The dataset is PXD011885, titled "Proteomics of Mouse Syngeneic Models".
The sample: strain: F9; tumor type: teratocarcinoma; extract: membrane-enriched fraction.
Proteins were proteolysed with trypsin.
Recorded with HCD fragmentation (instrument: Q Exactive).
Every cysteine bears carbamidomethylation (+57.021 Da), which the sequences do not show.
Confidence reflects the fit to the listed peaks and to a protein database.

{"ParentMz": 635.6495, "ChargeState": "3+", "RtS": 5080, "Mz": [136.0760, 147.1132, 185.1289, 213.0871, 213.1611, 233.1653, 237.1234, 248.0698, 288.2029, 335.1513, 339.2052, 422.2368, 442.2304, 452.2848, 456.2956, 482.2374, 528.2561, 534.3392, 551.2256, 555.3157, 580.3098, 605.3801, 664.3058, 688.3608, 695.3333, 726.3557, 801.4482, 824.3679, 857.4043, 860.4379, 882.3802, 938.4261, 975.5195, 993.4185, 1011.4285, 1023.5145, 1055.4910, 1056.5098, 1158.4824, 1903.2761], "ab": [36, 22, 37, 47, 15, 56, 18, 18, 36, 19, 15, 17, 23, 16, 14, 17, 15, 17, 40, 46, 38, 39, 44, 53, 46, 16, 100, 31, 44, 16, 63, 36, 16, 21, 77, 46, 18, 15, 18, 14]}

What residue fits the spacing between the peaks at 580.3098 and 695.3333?
The gap equals 115.0235 and corresponds to aspartate (D), which has a residue mass of 115.0269.

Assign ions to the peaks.
147.1132 y1, 185.1289 b2, 422.2368 y3, 442.2304 b4, 555.3157 b5, 580.3098 y5, 695.3333 y6, 938.4261 y8

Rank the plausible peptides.
LAQELPDVTNEDSAFQK
Certainty: very high
Next best: n/a
Probable second peptide in the scan: LFESMLSECR (2+), giving 335.1513 y2, 551.2256 y4, 664.3058 y5, 882.3802 y7, 1011.4285 y8